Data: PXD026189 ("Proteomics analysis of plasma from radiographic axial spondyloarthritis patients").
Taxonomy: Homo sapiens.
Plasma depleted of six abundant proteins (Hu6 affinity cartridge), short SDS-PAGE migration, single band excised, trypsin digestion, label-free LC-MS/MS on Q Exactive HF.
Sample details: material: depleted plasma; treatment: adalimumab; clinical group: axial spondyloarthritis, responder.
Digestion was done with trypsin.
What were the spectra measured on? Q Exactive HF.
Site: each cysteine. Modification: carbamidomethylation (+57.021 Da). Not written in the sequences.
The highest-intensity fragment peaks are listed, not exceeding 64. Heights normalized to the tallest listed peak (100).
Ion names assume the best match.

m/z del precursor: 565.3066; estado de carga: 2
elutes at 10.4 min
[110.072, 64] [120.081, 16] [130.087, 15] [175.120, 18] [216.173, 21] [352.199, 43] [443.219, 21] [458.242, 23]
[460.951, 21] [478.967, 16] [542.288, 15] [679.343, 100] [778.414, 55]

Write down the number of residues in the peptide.
The peptide has 9 residues.

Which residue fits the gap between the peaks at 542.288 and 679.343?
Observed 137.055, residue mass 137.059, matched to histidine (H).

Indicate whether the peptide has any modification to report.
No, there is none to report.

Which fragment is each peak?
Imm-H = 110.07, y1 = 175.12, b3 = 352.20, y3 = 443.22, y7(2+) = 458.24, y4 = 542.29, y5 = 679.34, y6 = 778.41

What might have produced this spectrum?
ITHVHVHMR
Conf.: 0.99
Other contenders: none close

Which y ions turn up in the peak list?
y1, y3, y4, y5, y6 and y7.

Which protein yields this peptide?
Vitamin K-dependent protein Z (PROZ, P22891), residues 244 to 252.